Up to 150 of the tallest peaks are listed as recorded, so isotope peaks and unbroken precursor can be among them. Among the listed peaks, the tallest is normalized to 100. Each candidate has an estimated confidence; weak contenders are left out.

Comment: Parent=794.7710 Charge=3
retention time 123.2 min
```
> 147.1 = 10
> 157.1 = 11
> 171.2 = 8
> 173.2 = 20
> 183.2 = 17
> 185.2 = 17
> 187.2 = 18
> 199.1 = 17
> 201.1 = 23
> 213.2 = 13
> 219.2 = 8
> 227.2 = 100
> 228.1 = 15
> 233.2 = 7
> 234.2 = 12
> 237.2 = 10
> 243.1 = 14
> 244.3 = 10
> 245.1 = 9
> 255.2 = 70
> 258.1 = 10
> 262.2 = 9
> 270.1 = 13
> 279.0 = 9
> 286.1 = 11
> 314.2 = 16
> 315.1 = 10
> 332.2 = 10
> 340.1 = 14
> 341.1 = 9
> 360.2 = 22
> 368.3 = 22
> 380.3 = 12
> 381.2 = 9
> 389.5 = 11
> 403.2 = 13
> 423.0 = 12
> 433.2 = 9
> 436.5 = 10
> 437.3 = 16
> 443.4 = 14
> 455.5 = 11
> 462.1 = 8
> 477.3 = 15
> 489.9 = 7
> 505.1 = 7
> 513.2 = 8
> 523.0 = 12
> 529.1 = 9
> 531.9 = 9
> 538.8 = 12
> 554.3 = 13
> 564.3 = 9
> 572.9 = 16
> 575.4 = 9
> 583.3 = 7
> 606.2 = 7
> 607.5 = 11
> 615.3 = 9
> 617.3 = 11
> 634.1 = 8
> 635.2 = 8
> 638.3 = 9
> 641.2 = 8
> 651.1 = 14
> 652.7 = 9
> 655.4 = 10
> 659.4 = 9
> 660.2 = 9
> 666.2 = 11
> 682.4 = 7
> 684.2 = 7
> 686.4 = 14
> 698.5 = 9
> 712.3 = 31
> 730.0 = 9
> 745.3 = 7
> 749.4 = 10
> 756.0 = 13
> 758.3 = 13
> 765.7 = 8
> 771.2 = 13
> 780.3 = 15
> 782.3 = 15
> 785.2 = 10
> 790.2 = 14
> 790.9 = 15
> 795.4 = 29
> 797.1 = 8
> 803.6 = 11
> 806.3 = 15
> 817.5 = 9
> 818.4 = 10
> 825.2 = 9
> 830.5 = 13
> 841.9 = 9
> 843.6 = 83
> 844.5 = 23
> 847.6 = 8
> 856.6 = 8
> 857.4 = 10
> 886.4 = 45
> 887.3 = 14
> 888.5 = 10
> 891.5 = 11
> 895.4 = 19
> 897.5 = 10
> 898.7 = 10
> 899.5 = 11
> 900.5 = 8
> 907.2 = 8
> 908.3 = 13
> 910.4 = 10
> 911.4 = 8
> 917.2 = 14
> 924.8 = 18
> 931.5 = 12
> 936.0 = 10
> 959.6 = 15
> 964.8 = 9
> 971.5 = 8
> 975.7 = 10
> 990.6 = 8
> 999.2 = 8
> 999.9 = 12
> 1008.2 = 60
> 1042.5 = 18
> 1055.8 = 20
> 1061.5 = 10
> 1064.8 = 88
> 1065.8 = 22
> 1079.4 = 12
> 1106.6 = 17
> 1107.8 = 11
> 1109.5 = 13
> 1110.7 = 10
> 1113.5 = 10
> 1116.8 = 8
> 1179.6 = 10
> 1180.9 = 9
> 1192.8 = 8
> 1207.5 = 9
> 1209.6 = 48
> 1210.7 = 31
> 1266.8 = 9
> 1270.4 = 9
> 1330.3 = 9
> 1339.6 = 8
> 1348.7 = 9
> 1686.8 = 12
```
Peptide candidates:
1. (+42.01)-LVLSLEPLEHPLISSPSFFSK (0.80)
Annotated peaks: 147.1 y1 +K, 234.2 y2 +S, 615.3 y5 +SFF, 712.3 y6 +P, 886.4 y8 +SS, 1209.6 y11 +PLI, 843.6 y15^2, 964.8 y17^2 +LE, 1008.2 y18^2 +S, 1064.8 y19^2 +L, 255.2 b2 +(+42.01)-LV, 368.3 b3 +L, 1192.8 y11-NH3, 237.2 b2-H2O, 227.2 a2, 887.3 y8 isotope, 1210.7 y11 isotope

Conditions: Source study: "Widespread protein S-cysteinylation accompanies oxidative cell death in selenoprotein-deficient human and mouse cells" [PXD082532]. Species in the dataset: Homo sapiens and Mus musculus. In situ TCA precipitation, lysis with NEM thiol blocking, acetone re-precipitation, in-gel trypsin digestion; C18 nanoLC 130-min gradient, Orbitrap Fusion Lumos with FAIMS (-40/-55/-70 V), DDA with HCD and ion-trap MS2. The sample: extract: in-gel tryptic digest. Enzyme used for proteolysis: trypsin. Fragment spectra were generated by HCD and measured on Orbitrap Fusion Lumos. Expect fragment mass errors of up to 0.5 m/z.